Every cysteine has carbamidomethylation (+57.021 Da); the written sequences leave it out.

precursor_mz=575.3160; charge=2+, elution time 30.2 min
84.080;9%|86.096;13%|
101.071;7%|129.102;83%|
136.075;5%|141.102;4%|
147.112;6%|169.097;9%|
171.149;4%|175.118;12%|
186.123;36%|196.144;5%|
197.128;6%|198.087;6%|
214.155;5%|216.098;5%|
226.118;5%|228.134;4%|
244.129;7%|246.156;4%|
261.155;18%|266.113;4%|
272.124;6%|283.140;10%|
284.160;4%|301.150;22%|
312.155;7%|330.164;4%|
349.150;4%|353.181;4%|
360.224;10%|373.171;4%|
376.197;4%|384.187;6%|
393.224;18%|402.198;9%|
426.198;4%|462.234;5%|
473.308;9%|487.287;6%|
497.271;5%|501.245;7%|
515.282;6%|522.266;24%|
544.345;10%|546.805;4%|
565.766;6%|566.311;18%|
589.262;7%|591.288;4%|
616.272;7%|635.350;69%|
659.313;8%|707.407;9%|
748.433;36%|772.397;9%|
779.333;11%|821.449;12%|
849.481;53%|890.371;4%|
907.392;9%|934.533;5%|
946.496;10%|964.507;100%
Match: GKDTIIEFAR
Confidence: 0.99
PTMs: none; Calculated monoisotopic mass: 1148.6190 Da; Matched intensity: 61%; Backbone bonds with an ion: 9 of 9; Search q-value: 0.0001; Measured neutral mass: 1148.617 Da; Order not shown by the fragments: none
Explained peaks: 175.118 [y1] | 246.156 [y2] | 393.224 [y3] | 522.266 [y4] | 635.350 [y5] | 748.433 [y6] | 849.481 [y7] | 964.507 [y8] | 546.805 [y9++] | 186.123 [b2] | 301.150 [b3] | 402.198 [b4] | 515.282 [b5] | 376.197 [y3-NH3] | 946.496 [y8-H2O] | 169.097 [b2-NH3] | 283.140 [b3-H2O] | 384.187 [b4-H2O] | 497.271 [b5-H2O] | 487.287 [a5] | 566.311 [p-H2O++] | 244.129 [int(KD)] | 312.155 [int(DTI-H2O)] | 330.164 [int(DTI)] | 84.080 [imm(K-NH3)] | 86.096 [imm(L/I)]
Likely co-fragmented peptide: QSINYALVNK (2+, m/z 575.32): 147.112 [y1] | 216.098 [b2] | 261.155 [y2] | 360.224 [y3] | 473.308 [y4] | 544.345 [y5] | 707.407 [y6] | 821.449 [y7] | 934.533 [y8]

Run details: The sample analysed here came from Prevotella intermedia ATCC 25611 = DSM 20706. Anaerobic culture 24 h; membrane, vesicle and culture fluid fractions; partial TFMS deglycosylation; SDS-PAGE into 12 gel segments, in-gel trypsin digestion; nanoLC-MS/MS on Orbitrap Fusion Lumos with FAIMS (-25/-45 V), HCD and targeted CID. Sample conditions: strain: ATCC 25611; medium: brain-heart infusion and tryptic soy broth with hemin, vitamin K and cysteine; time: 24 h growth. Digestion of the proteins employed trypsin. What were the spectra measured on? Orbitrap Fusion Lumos.